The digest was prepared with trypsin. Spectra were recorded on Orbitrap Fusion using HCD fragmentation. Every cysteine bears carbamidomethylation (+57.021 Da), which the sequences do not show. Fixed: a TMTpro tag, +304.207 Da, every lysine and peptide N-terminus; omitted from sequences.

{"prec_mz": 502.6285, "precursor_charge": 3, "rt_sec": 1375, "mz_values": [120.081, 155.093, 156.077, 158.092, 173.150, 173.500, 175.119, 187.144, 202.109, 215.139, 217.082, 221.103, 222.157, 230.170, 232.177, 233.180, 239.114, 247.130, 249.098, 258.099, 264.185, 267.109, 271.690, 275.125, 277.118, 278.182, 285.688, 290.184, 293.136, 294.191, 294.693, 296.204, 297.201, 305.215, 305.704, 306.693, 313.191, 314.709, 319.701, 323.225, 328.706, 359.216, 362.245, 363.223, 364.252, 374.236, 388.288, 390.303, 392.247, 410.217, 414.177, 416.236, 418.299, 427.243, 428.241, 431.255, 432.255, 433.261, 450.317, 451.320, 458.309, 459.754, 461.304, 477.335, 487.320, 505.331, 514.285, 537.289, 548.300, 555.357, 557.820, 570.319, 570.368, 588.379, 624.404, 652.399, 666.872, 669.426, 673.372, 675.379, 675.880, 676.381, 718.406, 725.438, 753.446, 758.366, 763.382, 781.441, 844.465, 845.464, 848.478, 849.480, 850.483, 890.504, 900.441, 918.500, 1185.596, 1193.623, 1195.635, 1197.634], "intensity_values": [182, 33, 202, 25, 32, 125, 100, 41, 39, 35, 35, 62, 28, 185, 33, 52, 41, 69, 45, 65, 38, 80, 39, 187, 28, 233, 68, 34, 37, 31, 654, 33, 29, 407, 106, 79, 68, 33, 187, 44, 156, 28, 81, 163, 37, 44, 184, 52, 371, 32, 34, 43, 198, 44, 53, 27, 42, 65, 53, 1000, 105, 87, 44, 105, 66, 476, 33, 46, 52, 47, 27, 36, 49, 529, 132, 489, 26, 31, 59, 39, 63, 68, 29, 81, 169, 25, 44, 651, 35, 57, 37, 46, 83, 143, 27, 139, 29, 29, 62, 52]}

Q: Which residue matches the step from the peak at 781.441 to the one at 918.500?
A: The match is histidine (H): gap 137.059, residue mass 137.059.

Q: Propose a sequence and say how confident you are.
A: {"SLFEHHK": "high, 99%"}

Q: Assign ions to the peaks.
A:
y1	451.32
y2++	294.69
b4	781.44
y2	588.38
b3	652.40
b2	505.33
intact tag	305.22
b1	392.25
int(HH)	275.13
immonium F	120.08
a4	753.45
y3++	363.22
a5	890.50
b5	918.50
a3	624.40
a2	477.34
b5++	459.75
y3	725.44
int(EH)	267.11
int(HH-CO)	247.13
b2-H2O	487.32
y2-H2O	570.37
int(EH-H2O)	249.10
int(EH-CO)	239.11
a1	364.25
int(FEH)	414.18
int(FE)	277.12
y6++	557.82

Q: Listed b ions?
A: b1, b2, b3, b4 and b5.

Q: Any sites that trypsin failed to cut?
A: Missed cleavages: none.